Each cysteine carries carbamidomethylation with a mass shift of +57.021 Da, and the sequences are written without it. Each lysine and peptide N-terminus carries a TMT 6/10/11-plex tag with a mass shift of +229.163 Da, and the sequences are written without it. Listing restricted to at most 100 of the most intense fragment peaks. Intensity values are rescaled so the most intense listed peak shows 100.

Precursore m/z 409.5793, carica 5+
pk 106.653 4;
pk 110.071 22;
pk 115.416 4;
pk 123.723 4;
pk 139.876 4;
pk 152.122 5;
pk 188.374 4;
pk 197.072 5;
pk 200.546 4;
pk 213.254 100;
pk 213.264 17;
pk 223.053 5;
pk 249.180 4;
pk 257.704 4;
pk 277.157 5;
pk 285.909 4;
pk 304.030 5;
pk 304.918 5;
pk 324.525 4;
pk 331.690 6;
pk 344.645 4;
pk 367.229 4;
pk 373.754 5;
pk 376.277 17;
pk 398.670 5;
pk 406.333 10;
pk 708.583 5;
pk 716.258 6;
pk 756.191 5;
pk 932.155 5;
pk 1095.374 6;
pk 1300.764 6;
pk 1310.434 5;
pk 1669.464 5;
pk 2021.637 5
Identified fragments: 110.071 (Imm-H), 277.157 (b2++), 367.229 (b1)
Rank 1: HWHEACFHCSQCR
ID confidence: 0.60
Other contenders: something unlisted, 0.40
Neutral mass: 2042.860 Da

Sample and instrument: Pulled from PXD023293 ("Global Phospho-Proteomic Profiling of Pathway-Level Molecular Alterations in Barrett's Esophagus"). The sample material stems from Homo sapiens. Experimental condition: material: esophageal biopsy; multiplexed: Barrett's esophagus, paired adjacent normal and non-Barrett's control biopsies. Proteolysis: trypsin. Instrument: Q Exactive HF-X. Fragment m/z values are singly charged equivalents where a charge could be assigned, and as recorded otherwise.